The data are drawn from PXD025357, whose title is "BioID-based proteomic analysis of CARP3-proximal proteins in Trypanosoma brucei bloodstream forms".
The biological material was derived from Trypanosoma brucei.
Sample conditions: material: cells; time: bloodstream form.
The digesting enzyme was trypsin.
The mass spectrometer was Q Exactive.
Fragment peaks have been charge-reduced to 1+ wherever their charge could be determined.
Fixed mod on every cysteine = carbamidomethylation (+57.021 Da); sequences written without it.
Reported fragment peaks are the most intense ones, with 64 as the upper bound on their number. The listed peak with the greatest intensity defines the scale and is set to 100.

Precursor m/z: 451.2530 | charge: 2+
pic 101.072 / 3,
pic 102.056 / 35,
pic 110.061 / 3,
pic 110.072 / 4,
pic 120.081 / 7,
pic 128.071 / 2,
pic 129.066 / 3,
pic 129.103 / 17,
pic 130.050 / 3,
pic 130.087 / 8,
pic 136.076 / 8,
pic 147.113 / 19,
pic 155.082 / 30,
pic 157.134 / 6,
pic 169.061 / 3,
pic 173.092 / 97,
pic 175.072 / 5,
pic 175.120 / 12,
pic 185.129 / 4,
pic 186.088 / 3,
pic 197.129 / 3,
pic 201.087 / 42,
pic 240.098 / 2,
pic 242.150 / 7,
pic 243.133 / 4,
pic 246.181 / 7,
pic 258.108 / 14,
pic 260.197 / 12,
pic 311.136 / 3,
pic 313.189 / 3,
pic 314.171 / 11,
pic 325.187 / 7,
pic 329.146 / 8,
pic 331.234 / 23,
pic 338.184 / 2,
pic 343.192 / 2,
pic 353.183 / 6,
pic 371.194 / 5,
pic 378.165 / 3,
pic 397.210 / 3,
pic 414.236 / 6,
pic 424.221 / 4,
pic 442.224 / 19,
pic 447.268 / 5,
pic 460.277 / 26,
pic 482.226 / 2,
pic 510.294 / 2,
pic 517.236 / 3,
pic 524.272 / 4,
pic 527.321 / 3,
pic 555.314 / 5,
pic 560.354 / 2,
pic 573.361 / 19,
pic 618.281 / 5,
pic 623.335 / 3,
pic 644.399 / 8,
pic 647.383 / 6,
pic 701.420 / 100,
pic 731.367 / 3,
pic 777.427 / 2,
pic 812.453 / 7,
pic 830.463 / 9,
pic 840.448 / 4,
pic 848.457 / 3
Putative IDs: {"AEGAIEALK": "very strong"}
PTMs: none | Molecular formula: C39H68N10O14 | Explained intensity: 72% | Source protein: Probable calcium-transporting ATPase (TBA1, P35315) | Protein positions: 115-123 | Taxon: Trypanosoma brucei | Measured neutral mass: 900.491 Da | Order taken from the database: none
What each peak is:
101.072: internal-GA-CO
102.056: imm(E)
129.066: internal-GA
129.103: y(1)-H2O
130.087: y(1)-NH3
147.113: y(1)
157.134: internal-AI-CO
173.092: a(2)
185.129: internal-AI
201.087: b(2)
240.098: b(3)-H2O
242.150: internal-GAI
243.133: internal-IE
258.108: b(3)
260.197: y(2)
311.136: b(4)-H2O
314.171: internal-AIE
329.146: b(4)
331.234: y(3)
371.194: internal-EGAI
424.221: b(5)-H2O
460.277: y(4)
573.361: y(5)
644.399: y(6)
701.420: y(7)
812.453: y(8)-H2O
830.463: y(8)